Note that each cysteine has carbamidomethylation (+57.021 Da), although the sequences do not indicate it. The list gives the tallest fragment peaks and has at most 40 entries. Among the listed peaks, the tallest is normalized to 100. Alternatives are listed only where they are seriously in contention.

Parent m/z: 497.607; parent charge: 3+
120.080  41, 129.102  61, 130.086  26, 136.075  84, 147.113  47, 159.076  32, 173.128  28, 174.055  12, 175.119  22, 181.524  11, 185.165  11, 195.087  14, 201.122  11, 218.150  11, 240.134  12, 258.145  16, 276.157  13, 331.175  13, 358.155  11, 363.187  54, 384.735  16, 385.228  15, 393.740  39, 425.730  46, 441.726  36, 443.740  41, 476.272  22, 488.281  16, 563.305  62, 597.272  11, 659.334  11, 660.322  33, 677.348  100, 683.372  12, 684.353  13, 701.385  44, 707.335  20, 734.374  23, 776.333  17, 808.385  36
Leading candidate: KKLEDSLNSLSEK, 99%
PTMs: none | Share of listed intensity explained: 48% | Cleavages seen: 8 of 12 | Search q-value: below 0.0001 | Protein: Uncharacterized protein (KIW84_074098, A0A9D4VSV0) | Location: 710-722 | Measured neutral mass: 1489.799 Da | Order not shown by the fragments: L3-S6
Fragment ions: 147.113 y1, 276.157 y2, 363.187 y3, 476.272 y4, 563.305 y5, 677.348 y6, 129.102 b2++, 701.385 b6, 130.086 y1-NH3, 258.145 y2-H2O, 659.334 y6-H2O, 660.322 y6-NH3, 683.372 b6-H2O, 684.353 b6-NH3, 173.128 internal SL-CO, 201.122 internal SL

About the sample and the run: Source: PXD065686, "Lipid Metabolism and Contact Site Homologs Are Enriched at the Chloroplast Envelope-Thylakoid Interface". The origin of the sample is Lathyrus oleraceus. The sample: material: chloroplast membrane fraction; extract: sucrose gradient membrane fraction, in-gel tryptic digest. The digesting enzyme was trypsin. These spectra were measured on Orbitrap Eclipse.